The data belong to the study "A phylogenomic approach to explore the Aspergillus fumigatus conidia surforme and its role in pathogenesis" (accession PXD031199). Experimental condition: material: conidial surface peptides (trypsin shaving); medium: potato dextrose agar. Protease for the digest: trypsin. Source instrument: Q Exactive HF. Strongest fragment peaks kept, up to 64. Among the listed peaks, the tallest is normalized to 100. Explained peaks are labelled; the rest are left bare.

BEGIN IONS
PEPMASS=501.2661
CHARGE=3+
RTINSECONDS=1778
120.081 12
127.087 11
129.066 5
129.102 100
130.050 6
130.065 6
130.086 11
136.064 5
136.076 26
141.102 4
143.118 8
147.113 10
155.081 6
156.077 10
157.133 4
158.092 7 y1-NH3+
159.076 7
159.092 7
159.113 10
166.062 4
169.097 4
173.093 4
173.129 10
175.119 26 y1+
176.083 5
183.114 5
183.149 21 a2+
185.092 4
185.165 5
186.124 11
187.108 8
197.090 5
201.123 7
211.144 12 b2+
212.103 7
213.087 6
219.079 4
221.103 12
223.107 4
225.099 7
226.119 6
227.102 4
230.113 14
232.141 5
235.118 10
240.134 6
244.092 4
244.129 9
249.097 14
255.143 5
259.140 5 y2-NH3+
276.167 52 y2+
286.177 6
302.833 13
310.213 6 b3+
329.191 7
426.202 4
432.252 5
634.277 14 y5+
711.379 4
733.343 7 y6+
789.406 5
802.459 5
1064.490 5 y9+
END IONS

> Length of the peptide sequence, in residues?
It contains 13 residues.

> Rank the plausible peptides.
PLVKTTEVNEDTR, confident

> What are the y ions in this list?
y1, y2, y5, y6 and y9.

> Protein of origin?
Phospho-2-dehydro-3-deoxyheptonate aldolase (Aud_009858, A0A8E0V181, Aspergillus udagawae), residues 2 to 14; the same sequence is also encoded elsewhere (other genes: 3).

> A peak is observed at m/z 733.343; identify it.
m/z 733.343 is labelled y6+, which refers to the last 6 residues (VNEDTR), charge 1+.